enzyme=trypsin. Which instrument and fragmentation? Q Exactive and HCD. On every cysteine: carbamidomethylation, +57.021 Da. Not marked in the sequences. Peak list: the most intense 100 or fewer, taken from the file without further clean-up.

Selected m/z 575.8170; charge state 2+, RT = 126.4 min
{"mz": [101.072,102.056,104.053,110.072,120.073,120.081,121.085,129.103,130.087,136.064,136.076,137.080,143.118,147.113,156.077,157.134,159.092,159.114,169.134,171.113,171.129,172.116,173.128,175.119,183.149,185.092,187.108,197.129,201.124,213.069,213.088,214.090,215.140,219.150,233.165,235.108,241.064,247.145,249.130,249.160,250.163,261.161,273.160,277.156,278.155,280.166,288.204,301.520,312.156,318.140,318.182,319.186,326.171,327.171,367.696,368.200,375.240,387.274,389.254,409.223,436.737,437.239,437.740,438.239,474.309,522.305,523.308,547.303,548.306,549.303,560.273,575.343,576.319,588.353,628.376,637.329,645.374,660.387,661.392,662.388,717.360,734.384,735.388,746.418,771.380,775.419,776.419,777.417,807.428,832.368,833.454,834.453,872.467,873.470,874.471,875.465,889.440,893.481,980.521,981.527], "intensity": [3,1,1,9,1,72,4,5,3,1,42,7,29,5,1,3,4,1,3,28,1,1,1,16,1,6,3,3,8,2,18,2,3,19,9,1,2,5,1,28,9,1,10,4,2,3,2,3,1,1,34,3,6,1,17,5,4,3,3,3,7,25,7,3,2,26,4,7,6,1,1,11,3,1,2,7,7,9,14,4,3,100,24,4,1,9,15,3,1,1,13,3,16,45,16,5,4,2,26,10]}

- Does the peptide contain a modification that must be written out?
  No modification to report.

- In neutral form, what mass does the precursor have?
  M = (m/z − 1.00728) × 2 = 1149.619 Da.

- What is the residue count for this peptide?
  Residue count: 10.

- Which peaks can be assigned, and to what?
  175.119: y1 +R
409.223: y3 +YA
522.305: y4 +I
637.329: y5 +D
734.384: y6 +P
367.696: y6^2
833.454: y7 +V
980.521: y8 +F
171.113: b2 +AV
318.182: b3 +F
717.360: y6-NH3
143.118: a2
169.134: int VP-CO
185.092: int PD-CO
197.129: int VP
213.088: int PD
219.150: int VF-CO
235.108: int YA
247.145: int VF
249.160: int IY-CO
277.156: int IY
312.156: int VPD
326.171: int PDI
560.273: int PDIYA
120.081: imm F
136.076: imm Y
121.085: imm F isotope
137.080: imm Y isotope
172.116: b2 isotope
214.090: int PD isotope
250.163: int IY-CO isotope
319.186: b3 isotope
327.171: int PDI isotope
368.200: y6^2 isotope
523.308: y4 isotope
735.388: y6 isotope
834.453: y7 isotope
981.527: y8 isotope

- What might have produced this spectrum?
  AVFVPDIYAR
Estimated probability: 99%